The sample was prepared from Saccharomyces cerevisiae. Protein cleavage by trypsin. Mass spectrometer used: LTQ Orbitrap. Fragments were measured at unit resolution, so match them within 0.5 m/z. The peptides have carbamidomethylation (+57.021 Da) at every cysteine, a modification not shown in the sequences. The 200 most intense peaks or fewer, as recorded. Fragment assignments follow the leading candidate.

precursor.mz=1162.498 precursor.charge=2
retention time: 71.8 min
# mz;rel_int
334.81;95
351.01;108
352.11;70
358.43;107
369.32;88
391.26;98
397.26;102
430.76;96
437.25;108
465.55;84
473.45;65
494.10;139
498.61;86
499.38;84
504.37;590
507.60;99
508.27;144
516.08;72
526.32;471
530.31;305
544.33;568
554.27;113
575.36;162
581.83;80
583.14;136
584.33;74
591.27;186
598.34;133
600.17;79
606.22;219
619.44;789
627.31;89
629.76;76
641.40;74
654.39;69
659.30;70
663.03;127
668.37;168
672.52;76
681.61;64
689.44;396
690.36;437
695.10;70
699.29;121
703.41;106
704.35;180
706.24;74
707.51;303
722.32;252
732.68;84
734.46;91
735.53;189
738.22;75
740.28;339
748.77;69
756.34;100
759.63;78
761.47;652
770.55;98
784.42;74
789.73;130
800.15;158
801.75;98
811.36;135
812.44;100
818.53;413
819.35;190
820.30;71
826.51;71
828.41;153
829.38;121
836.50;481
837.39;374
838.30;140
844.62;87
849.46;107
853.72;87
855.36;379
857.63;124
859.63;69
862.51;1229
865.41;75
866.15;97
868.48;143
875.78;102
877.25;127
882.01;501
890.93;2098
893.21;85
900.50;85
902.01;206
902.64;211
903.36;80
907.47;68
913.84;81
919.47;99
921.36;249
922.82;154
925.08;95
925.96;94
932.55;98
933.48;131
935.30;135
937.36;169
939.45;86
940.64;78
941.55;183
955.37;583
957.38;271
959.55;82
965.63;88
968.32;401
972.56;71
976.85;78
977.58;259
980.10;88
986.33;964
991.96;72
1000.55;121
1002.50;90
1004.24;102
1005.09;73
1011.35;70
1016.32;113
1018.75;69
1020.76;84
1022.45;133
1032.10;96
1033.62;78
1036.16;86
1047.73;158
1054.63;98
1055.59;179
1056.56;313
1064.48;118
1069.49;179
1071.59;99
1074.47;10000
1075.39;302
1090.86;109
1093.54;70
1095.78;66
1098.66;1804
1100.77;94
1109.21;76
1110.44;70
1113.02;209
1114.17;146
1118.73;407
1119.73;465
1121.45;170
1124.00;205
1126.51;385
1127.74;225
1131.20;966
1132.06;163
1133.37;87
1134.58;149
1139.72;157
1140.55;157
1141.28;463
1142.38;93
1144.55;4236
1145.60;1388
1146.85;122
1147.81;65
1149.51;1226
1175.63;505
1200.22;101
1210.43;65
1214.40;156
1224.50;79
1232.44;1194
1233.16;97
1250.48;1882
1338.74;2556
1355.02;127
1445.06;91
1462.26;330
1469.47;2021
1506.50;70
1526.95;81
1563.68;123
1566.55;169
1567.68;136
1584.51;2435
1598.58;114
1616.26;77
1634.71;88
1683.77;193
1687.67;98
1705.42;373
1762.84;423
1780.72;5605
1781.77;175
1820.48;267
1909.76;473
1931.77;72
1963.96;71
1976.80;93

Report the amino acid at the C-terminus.
Arginine, symbol R.

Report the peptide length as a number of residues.
Length: 21 residues.

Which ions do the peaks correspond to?
1074.47 is y10, 1780.72 is y16, 1338.74 is y12, 1584.51 is y14, 890.93 is y16(2+), 1469.47 is y13, 1250.48 is b11, 862.51 is y8, 1149.51 is b10, 1232.44 is b11-18, 986.33 is b9, 619.44 is y5, 761.47 is y7, 504.37 is y4, 955.37 is y17(2+), 544.33 is b5, 1175.63 is y11, 882.01 is y16-18(2+), 1909.76 is y17, 526.32 is b5-18, 690.36 is y6, 1762.84 is y16-18, 968.32 is b9-18, 855.36 is b8, 740.28 is b7, 1056.56 is y10-18, 1075.39 is y10 iso1, 977.58 is y9, 722.32 is b7-18, 1781.77 is y16 iso1

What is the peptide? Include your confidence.
EGEVEPVDMYTPDTAADEEAR (confidence 0.99)

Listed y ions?
y4, y5, y6, y7, y8, y9, y10, y11, y12, y13, y14, y16 and y17.

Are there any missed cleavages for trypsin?
No missed cleavages.

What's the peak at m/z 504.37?
What appears at m/z 504.37 is y4, namely the last 4 residues (EEAR), charge 1+.

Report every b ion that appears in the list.
b5, b7, b8, b9, b10 and b11.